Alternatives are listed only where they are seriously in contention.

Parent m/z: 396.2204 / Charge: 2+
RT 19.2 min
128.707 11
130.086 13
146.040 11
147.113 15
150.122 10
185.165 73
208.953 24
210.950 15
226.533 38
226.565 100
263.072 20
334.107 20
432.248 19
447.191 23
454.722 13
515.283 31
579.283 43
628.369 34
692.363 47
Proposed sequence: VLM[Oxidation]DAVK (very high, 99%)
Mods: oxidation on M3
Precursor mass error: +0.5 ppm
Explained intensity: 57%
Backbone bonds with an ion: 4 of 6
Protein: S8 family serine peptidase (NA23_05775, A0AAI8CLQ9)
Residues: 263-269
Organism: Fervidobacterium islandicum
Observed mass: 790.426 Da
Peaks accounted for:
185.165: a_2
692.363: y_6
579.283: y_5
628.369: y_6-CH4SO
515.283: y_5-CH4SO
447.191: int(LM[Oxidation]DA)
334.107: int(M[Oxidation]DA)
432.248: y_4
147.113: y_1
130.086: y_1-NH3

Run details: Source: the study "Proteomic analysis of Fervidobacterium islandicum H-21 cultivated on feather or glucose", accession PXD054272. Source species: Fervidobacterium islandicum. Recorded for this sample: strain: H-21; genome: CP126499. Enzyme: trypsin. Acquired on Orbitrap Exploris 480.